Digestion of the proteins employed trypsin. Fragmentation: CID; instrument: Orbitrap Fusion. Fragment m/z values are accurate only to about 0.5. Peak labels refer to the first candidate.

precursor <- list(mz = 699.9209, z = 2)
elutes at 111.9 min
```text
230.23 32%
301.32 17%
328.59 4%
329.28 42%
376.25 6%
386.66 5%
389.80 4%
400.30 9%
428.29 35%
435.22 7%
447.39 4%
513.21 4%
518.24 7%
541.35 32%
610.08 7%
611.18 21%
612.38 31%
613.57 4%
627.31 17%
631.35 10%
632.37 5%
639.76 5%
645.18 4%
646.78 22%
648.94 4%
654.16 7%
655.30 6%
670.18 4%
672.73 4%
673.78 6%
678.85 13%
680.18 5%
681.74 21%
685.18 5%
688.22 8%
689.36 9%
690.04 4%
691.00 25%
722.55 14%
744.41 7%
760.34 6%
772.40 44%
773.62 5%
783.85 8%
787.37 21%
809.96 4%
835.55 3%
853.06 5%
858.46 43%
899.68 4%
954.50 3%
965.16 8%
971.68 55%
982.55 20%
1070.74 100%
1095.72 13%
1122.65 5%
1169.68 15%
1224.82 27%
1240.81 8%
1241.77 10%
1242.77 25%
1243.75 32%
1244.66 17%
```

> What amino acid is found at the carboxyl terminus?
That is arginine (R).

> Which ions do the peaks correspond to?
627.31 → y5
787.37 → y6
858.46 → y7
971.68 → y8
1070.74 → y9
329.28 → b1
428.29 → b2
541.35 → b3
612.38 → b4
772.40 → b5
982.55 → b7
1095.72 → b8
1224.82 → b9
301.32 → a1
400.30 → a2
744.41 → a5
691.00 → prec-H2O++
613.57 → b4 iso1

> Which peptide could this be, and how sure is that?
- [TMT6plex]-VVLAC[Carbamidomethyl]PLLER (99%)